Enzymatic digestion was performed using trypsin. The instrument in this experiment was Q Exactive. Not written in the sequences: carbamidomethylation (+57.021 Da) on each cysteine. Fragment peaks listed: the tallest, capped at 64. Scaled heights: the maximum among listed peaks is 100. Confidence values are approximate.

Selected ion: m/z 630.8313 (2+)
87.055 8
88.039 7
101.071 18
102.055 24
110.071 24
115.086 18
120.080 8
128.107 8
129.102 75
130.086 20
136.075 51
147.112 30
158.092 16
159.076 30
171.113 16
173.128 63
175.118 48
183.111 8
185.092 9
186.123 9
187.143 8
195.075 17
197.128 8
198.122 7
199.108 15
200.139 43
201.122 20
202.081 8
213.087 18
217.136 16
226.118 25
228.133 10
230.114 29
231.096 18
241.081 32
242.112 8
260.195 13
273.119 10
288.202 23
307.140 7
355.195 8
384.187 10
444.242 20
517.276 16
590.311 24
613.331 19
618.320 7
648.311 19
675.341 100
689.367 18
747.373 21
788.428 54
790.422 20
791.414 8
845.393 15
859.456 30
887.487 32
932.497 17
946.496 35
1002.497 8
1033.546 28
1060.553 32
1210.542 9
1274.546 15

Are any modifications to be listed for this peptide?
No, none to report.

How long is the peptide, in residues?
It contains 12 residues.

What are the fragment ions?
y1	175.118
y4	517.276
y5	618.320
y6	675.341
y7	788.428
y8	859.456
y9	946.496
y10	1060.553
b2	201.122
y1-NH3	158.092
y2-NH3	273.119
b2-H2O	183.111
b4-H2O	384.187
a2	173.128
imm. N	87.055
imm. D	88.039

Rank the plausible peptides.
VTNSAIGTINDR [confident, 99%]

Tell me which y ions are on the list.
y1, y4, y5, y6, y7, y8, y9 and y10.

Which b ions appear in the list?
b2.

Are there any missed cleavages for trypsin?
No site was missed.

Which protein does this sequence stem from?
LBP (MEDL_22794, A0A8S3RH79), residues 406 to 417; the same sequence is also encoded elsewhere (other genes: 2).